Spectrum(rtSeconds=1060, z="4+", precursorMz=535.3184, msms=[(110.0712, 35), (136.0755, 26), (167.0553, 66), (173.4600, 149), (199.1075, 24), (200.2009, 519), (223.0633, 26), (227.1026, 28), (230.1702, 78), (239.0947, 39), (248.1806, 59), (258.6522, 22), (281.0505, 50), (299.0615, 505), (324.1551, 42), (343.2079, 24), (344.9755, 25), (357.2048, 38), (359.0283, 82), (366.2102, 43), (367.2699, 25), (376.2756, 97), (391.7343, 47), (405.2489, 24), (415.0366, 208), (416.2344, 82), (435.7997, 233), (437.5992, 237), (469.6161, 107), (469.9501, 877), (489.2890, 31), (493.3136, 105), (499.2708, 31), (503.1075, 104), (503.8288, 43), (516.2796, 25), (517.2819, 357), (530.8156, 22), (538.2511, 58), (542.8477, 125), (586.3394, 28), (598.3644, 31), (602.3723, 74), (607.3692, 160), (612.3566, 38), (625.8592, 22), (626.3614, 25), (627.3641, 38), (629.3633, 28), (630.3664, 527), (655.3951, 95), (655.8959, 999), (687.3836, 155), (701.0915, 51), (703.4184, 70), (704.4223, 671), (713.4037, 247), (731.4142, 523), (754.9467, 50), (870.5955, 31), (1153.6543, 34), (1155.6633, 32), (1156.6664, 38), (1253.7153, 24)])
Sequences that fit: {"(+229.16)-ADTLTPPEVDHK(+229.16)K(+229.16)": "99%"}
PTMs: a TMT 6/10/11-plex tag on the N-terminus, a TMT 6/10/11-plex tag on K12 and a TMT 6/10/11-plex tag on K13; Precursor mass error: +4.4 ppm; Bond coverage: 11 of 12; Protein: Septin-4 (SEPTIN4, O43236); Neutral mass: 2137.244 Da
Marked peaks: 655.8959 y7^2+, 469.9501 y8^3+, 704.4223 y8^2+, 630.3664 b4, 731.4142 b5, 517.2819 b3, 713.4037 b5-H2O, 437.5992 y7^3+, 435.7997 y3^2+, 607.3692 y6^2+, 542.8477 y5^2+, 493.3136 y4^2+, 376.2756 y1, 416.2344 b2, 230.1702 cleaved tag, 602.3723 a4, 703.4184 a5, 538.2511 int. PPEVD, 754.9467 y9^2+, 324.1551 int. PPE, 612.3566 b4-H2O, 110.0712 immonium H, 499.2708 b3-H2O, 870.5955 y3, 489.2890 a3, 598.3644 y6-H2O^2+, 227.1026 int. PE, 367.2699 y2^2+, 405.2489 y6^3+, 199.1075 int. TP, 530.8156 precursor-H2O^4+

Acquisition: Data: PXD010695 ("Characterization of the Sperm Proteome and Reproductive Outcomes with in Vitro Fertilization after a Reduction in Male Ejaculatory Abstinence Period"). The sample was prepared from Homo sapiens. Conditions of this sample: material: sperm from semen; clinical group: normal. The proteins had been digested by trypsin. Instrument: Orbitrap Fusion (fragmentation by HCD).